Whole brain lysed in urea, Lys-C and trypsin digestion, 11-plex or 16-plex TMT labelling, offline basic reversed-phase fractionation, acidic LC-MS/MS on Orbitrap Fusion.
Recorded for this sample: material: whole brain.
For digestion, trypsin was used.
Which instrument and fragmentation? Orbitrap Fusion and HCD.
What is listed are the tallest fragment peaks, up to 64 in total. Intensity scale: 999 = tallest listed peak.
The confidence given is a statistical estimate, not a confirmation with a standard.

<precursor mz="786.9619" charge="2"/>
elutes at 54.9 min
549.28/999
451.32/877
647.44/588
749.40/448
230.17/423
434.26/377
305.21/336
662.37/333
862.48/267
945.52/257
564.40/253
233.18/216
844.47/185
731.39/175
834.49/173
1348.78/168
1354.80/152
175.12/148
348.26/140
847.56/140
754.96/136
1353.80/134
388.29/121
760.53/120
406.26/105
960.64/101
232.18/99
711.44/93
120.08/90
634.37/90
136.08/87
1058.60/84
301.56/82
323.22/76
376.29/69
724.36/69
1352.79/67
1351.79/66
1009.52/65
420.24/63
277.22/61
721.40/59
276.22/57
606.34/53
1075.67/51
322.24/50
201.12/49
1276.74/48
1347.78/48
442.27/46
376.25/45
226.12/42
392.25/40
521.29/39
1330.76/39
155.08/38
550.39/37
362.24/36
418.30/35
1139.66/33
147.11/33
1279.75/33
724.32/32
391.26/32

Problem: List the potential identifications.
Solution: [+304.2071]-EDISIM[+15.9949]IK[+304.2071]
P(correct): 99%

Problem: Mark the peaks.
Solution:
mz,ion
201.12,int. IS
305.21,cleaved tag
406.26,a1
434.26,b1
451.32,y1
521.29,a2
549.28,b2
564.40,y2
634.37,a3
647.44,y3-CH4SO
662.37,b3
711.44,y3
721.40,a4
731.39,b4-H2O
749.40,b4
754.96,precursor-CH4SO²⁺
760.53,y4-CH4SO
834.49,a5
844.47,b5-H2O
847.56,y5-CH4SO
862.48,b5
945.52,b6-CH4SO
960.64,y6-CH4SO
1009.52,b6
1058.60,b7-CH4SO
1075.67,y7-CH4SO
1139.66,y7

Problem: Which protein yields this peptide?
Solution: Phosphatidylinositol 4-kinase alpha (Pi4ka, O08662), residues 1396 to 1403 (shared; other genes: 1).

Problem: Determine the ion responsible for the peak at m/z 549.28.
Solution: m/z 549.28 is labelled b2, which refers to the first 2 residues (ED), charge 1+.

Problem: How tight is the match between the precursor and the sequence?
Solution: Expected m/z 786.9618; deviation +0.2 ppm.

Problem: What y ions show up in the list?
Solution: y1, y2, y3 and y7.